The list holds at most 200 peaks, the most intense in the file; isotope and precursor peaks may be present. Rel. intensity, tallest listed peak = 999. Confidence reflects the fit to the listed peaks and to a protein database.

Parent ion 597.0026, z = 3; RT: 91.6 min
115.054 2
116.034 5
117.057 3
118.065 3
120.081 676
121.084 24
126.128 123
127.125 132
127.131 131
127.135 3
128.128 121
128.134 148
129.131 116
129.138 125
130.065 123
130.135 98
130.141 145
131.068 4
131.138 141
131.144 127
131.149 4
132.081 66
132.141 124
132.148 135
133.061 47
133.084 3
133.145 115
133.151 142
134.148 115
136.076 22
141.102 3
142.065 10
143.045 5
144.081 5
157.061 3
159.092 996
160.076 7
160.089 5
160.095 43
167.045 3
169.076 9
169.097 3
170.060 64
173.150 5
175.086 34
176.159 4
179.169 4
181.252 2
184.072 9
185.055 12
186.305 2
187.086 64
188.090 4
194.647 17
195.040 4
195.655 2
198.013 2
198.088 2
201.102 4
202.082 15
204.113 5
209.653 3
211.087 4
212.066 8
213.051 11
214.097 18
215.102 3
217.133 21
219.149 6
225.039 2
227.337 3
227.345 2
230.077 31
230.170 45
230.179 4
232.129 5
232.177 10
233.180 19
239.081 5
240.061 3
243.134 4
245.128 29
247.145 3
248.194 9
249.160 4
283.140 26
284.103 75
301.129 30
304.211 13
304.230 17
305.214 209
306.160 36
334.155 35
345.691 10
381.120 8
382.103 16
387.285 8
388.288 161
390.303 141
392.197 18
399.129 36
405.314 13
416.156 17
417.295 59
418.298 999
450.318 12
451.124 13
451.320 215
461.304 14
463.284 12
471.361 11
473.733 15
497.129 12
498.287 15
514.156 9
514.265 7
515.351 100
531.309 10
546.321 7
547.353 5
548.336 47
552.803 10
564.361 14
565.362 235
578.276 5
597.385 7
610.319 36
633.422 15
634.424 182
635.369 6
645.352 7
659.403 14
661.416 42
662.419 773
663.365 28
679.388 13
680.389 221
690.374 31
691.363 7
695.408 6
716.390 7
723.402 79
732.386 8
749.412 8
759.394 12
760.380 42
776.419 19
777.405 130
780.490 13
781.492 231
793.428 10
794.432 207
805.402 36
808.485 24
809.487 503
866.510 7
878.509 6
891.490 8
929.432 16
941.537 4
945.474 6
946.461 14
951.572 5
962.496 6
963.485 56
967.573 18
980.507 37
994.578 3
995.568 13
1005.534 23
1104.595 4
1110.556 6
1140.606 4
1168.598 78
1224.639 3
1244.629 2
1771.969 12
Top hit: [TMTpro]-LPFFWNDNK[TMTpro]
How sure: 99%
PTMs: a TMTpro tag on the N-terminus and a TMTpro tag on K9 | Molecular formula: C74[13C]14H127N15[15N]4O20 | Calculated monoisotopic mass: 1787.9856 Da | Intensity explained: 81% | Cleavages seen: 8 of 8 | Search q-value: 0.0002 | Source protein: Carboxypeptidase M (Cpm, A6IGT0) | Protein's organism: Rattus norvegicus | Order not fixed by the main ion series: none
Interpreted peaks: y1 +K[TMTpro] at 451.320 | y2 +N at 565.362 | y3 +D at 680.389 | y4 +N at 794.432 | y5 +W at 980.507 | b1 +[TMTpro]-L at 418.298 | b2 +P at 515.351 | b3 +F at 662.419 | b4 +F at 809.487 | b5 +W at 995.568 | b7 +ND at 1224.639 | y2-18 at 547.353 | y2-17 at 548.336 | y3-17 at 663.365 | y4-18 at 776.419 | y4-17 at 777.405 | y5-18 at 962.496 | y5-17 at 963.485 | y6-17 at 1110.556 | a1 at 390.303 | a3 at 634.424 | a4 at 781.492 | a5 at 967.573 | internal ND-28 at 202.082 | internal PF-28 at 217.133 | internal ND at 230.077 | internal PF at 245.128 | internal WN at 301.129 | internal FW-28 at 306.160 | internal FW at 334.155 | internal PFF at 392.197 | internal WND at 416.156 | internal PFFW at 578.276 | imm(F) at 120.081 | imm(W) at 159.092 | whole tag at 305.214 | reporter ion at 126.128 | reporter ion at 127.125 | reporter ion at 127.131 | reporter ion at 127.135 | reporter ion at 128.128 | reporter ion at 128.134 | reporter ion at 129.131 | reporter ion at 129.138 | reporter ion at 130.135 | reporter ion at 130.141 | reporter ion at 131.138 | reporter ion at 131.144 | reporter ion at 131.149 | reporter ion at 132.141 | reporter ion at 132.148 | reporter ion at 133.145 | reporter ion at 133.151 | reporter ion at 134.148 | imm(F) isotope at 121.084 | imm(W) isotope at 160.095

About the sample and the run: Sample organism: Rattus norvegicus. The protease used was trypsin. The spectra were recorded on Q Exactive HF.